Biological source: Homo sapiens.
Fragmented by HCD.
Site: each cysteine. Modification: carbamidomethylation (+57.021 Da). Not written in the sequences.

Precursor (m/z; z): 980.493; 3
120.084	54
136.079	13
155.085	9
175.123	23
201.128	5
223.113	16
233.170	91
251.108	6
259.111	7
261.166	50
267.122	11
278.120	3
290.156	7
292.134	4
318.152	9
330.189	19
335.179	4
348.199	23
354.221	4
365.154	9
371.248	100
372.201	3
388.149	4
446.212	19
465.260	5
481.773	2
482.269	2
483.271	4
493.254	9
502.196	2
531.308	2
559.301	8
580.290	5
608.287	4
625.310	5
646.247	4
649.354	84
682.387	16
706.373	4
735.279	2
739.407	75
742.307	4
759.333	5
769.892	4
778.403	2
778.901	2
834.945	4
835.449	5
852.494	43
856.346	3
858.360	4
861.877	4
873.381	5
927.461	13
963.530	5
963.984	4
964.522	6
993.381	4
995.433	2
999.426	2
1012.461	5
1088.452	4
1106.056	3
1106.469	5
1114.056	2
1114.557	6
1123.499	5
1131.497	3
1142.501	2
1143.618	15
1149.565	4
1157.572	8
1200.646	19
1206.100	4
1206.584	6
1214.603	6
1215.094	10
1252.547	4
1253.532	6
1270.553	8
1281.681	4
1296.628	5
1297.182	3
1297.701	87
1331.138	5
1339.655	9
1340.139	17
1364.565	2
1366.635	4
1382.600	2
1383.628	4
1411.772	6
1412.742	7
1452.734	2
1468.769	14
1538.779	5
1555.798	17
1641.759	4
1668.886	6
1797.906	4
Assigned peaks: {"immonium F": 120.084, "y25^2": 1340.139, "y23^2": 1215.094, "y21^2": 1114.557, "y23-NH3^2": 1206.584, "y18^2": 964.522, "y24^2": 1296.628, "y25-H2O^2": 1331.138, "y22-NH3^2": 1149.565, "y23-H2O^2": 1206.100, "y21-NH3^2": 1106.056}
Best match: FLSYNSGNEEELSGNPGYQLGKPVRAL (confidence 0.90)
PTMs: none
Elemental formula: C130H199N35O43
Backbone bonds with an ion: 5 of 26
Protein match: Tectonic-2 (TCTN2, Q96GX1)
Position in protein: 422-448